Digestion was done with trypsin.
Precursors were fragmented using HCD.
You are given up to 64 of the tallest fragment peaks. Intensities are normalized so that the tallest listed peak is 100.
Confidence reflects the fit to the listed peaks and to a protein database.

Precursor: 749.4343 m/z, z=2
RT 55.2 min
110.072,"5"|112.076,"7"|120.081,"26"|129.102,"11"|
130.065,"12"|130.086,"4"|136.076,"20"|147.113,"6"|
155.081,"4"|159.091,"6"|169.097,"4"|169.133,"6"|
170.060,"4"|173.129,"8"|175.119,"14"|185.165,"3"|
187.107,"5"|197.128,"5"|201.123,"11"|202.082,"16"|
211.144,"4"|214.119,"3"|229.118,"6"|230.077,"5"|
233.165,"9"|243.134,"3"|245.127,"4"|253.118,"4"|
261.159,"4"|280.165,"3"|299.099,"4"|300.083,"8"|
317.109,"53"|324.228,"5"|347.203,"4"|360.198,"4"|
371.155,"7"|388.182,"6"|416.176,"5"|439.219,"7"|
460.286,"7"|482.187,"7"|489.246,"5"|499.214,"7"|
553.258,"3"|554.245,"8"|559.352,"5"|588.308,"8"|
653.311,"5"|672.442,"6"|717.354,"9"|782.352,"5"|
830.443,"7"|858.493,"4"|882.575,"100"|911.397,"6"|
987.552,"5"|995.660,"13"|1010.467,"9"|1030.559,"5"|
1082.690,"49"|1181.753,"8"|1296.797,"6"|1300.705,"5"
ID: unidentified